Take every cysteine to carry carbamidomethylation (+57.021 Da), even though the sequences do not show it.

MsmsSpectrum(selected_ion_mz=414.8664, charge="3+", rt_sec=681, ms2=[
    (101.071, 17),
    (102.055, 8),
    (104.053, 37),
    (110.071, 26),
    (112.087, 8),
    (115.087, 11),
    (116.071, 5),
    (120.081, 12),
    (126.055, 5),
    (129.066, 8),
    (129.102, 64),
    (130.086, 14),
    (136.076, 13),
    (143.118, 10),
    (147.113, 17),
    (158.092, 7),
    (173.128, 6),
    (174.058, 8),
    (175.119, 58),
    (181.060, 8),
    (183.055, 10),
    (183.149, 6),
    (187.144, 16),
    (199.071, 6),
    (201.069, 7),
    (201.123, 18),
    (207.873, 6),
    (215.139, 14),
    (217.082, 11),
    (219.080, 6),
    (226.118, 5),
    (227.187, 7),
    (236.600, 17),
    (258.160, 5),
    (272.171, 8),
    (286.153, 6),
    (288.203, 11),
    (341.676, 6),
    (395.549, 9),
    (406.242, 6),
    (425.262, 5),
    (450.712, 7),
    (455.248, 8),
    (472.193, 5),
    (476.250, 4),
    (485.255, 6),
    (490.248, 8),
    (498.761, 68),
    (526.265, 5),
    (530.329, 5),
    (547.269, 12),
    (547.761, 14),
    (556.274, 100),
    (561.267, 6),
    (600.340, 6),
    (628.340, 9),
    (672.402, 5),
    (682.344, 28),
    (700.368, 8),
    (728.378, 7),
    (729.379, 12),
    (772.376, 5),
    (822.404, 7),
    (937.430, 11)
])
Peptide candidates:
1) MDSARPCLHR, probability 99%
PTMs: only the fixed ones
Calculated monoisotopic mass: 1241.5757 Da
Error: +1.3 ppm
Backbone bonds with an ion: 6 of 9
Protein match: Hamartin (TSC1, Q92574)
Measured neutral mass: 1241.577 Da
Order taken from the database: A4-R5, P6-C7, L8-H9
Fragment ions:
* 104.053 = M immonium
* 110.071 = H immonium
* 112.087 = R-NH3 immonium
* 158.092 = y1-NH3
* 175.119 = y1
* 219.080 = a2
* 341.676 = y5^2
* 425.262 = y3
* 455.248 = y7^2
* 490.248 = y8-NH3^2
* 498.761 = y8^2
* 547.269 = y9-H2O^2
* 547.761 = y9-NH3^2
* 556.274 = y9^2
* 682.344 = y5

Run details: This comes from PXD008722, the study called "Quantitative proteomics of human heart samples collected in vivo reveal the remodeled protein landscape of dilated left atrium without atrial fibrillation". The sample was prepared from Homo sapiens. Conditions of this sample: material: right atrium biopsy; clinical group: mitral valve regurgitation; fraction: 1. Protease for the digest: trypsin. Instrument: Q Exactive (fragmentation by HCD).